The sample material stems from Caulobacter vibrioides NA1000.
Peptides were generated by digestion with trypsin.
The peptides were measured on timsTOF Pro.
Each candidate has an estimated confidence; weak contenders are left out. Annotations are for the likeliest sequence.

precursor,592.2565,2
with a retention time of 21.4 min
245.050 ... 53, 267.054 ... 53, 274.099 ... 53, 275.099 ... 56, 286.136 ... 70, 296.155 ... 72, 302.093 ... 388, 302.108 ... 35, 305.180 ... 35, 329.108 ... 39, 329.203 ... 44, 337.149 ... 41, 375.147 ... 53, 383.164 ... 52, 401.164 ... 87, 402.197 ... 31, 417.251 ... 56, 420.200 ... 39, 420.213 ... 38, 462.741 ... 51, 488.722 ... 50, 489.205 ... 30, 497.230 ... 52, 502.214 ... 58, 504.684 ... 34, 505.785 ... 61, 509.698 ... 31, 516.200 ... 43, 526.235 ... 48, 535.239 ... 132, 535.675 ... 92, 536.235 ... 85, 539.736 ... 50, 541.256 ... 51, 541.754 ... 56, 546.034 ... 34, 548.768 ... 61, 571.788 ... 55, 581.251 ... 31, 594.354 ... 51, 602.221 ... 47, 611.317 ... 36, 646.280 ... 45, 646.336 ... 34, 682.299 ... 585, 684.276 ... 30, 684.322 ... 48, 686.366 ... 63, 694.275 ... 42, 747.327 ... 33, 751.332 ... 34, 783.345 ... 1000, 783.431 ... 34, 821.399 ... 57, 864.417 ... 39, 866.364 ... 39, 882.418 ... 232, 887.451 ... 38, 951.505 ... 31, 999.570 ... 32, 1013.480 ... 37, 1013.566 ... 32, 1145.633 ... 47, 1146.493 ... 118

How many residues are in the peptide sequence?
It contains 11 residues.

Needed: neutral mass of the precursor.
1182.498 Da, obtained as 2 × (m/z − 1.00728).

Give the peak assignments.
y3 305.180, y4 420.213, y5 535.239, y6 682.299, y7 783.345, y8 882.418, b3 302.093, b4 401.164, b5 502.214, y4-H2O 402.197, y8-H2O 864.417, y9-H2O²⁺ 497.230, y10-NH3²⁺ 526.235, b4-H2O 383.164, a3 274.099, internal GQ(deam)V 286.136

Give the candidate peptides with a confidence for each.
DGQ(deam)VTFDDGTK, high, 95%